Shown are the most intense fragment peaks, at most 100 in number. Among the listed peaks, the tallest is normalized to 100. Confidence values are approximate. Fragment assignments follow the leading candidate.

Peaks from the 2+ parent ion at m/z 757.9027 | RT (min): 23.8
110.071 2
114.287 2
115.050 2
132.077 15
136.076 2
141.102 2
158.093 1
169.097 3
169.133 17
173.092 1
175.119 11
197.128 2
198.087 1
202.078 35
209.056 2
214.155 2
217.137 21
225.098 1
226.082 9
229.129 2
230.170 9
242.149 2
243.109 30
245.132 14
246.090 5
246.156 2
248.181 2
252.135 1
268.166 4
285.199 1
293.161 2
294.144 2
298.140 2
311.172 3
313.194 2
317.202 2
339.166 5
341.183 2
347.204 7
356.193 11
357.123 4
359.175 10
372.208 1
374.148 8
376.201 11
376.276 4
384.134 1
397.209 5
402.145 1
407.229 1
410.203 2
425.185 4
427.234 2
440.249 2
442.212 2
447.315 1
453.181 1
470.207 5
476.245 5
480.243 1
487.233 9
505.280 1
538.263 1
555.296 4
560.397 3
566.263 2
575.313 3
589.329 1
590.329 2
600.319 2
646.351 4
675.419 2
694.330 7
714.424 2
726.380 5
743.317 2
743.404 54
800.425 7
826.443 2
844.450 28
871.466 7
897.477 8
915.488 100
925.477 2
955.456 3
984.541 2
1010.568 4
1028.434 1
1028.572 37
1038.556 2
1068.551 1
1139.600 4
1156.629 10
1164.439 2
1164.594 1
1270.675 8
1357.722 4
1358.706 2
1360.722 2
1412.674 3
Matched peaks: y1 +R (175.119), y2 +A (246.156), y3 +T (347.204), y4 +E (476.245), y5 +V (575.313), y6 +A (646.351), y7 +P (743.404), y7^2 (372.208), y8 +T (844.450), y9 +A (915.488), y10 +I (1028.572), y11 +Q (1156.629), y12 +N (1270.675), b2 +LM (245.132), b3 +N (359.175), b4 +Q (487.233), b5 +I (600.319), y1-17 (158.093), y2-17 (229.129), y7-17 (726.380), y8-18 (826.443), y9-18 (897.477), y10-18 (1010.568), y11-17 (1139.600), b4-17 (470.207), a2 (217.137), int. PA-28 (141.102), int. PA (169.097), int. AT (173.092), int. QI-28 (214.155), int. QI (242.149), int. NQ (243.109), int. MN (246.090), int. PAV (268.166), int. ATPA (341.183), int. NQI (356.193), int. MNQ (374.148), int. PAVE (397.209)
Matches:
* LMNQIATPAVETAR - confident
Modifications: none; Calculated monoisotopic mass: 1513.7923 Da; Error: -0.9 ppm; Matched intensity: 66%; Backbone bonds with an ion: 12 of 13; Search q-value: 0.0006; Residues the ladder does not order: L1-M2

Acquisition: Material from Chryseobacterium sp. P567 was analysed. The sample: strain: WX1; material: cells; time: 24 h; medium: doxycycline degradation medium. Protease used: trypsin. Data were collected with HCD fragmentation on Orbitrap Exploris 480.